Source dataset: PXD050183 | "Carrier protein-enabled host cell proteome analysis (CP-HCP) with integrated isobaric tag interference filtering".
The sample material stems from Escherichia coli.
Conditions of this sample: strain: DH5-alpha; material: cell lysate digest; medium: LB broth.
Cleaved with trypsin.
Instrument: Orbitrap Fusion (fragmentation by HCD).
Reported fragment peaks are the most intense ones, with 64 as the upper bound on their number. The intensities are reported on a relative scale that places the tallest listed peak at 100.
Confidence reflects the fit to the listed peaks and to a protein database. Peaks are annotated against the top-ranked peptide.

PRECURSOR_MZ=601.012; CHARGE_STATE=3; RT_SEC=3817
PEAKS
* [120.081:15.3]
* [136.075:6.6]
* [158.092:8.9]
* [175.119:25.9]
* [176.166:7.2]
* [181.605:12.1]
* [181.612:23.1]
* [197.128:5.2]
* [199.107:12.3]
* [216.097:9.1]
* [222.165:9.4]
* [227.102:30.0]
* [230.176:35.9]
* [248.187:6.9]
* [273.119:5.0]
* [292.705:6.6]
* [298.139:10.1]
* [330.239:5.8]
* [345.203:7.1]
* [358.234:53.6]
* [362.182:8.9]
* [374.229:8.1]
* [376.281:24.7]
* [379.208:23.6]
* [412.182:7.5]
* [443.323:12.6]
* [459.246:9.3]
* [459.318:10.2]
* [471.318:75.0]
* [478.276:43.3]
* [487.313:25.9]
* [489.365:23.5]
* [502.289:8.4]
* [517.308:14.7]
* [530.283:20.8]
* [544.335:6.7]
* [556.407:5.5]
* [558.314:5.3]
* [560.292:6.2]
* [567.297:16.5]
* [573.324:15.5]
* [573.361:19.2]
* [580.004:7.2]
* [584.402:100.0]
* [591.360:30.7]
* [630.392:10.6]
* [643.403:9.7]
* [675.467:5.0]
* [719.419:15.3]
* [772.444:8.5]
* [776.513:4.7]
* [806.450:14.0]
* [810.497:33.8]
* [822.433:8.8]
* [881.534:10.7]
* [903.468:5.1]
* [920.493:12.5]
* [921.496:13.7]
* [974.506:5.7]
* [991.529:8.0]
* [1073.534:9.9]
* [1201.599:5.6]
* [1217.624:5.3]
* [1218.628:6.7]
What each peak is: imm. F (120.081), y1-NH3 (158.092), y1 (175.119), internal PE-CO (199.107), internal SQ (216.097), internal PE (227.102), internal ANS (273.119), internal PEA (298.139), y3-NH3 (362.182), y3 (379.208), internal PEAN (412.182), y4 (478.276), y5 (591.360), y6 (719.419), y7 (806.450), b5 (810.497), b6 (881.534), y8-NH3 (903.468), y8 (920.493), y8 isotope (921.496), y9-NH3 (974.506), y9 (991.529), y11 (1217.624), y11 isotope (1218.628)
Top candidate: (+229.16)-QILPEANSQIVGFR
Estimated confidence: 0.99
Elemental formula: C78[13C]4H134N21[15N]O23 | Calculated monoisotopic mass: 1800.0097 Da | Intensity explained: 35% | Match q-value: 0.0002 | Source protein: ADP-L-glycero-D-manno-heptose-6-epimerase (hldD, P67911) | Position in protein: 153-166 | Observed mass: 1800.014 Da